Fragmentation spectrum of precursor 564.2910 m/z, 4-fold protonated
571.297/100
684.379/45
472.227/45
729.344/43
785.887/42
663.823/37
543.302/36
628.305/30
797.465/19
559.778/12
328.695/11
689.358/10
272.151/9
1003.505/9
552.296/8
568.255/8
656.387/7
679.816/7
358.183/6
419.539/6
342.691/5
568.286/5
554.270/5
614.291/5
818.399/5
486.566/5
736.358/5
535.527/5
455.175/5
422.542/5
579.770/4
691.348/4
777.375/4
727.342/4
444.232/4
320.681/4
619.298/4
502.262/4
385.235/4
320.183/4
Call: SNRNVILMAHDGKEHRFMV
Match probability: 0.99
Elemental formula: C96H156N32O27S2 | Calculated monoisotopic mass: 2253.1259 Da | Precursor error: +4.0 ppm | Backbone bonds with an ion: 12 of 18 | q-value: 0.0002 | Source protein: WD repeat-containing protein 7 (Wdr7, Q920I9) | Location: 1471-1489 | Species: Mus musculus | Order taken from the database: S1-R3, G12-K13, R16-V19
Ions assigned: {"342.691": "b6^2", "358.183": "b3", "444.232": "a4", "455.175": "internal MAHD", "472.227": "b4", "486.566": "y12^3", "502.262": "y8^2", "543.302": "a5", "552.296": "y4", "554.270": "b5-17", "559.778": "y9^2", "568.286": "b15^3", "571.297": "b5", "619.298": "y10-18^2", "628.305": "y10^2", "656.387": "a6", "663.823": "y11^2", "684.379": "b6", "689.358": "y5", "729.344": "y12^2", "777.375": "y13-17^2", "785.887": "y13^2", "797.465": "b7", "818.399": "y6"}

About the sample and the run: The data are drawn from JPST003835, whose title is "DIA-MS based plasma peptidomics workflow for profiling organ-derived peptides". The biological material was derived from Mus musculus. Conditions of this sample: material: cerebellum; extract: endogenous peptide extract. Measurement was carried out with no protease digestion. Instrument = timsTOF HT.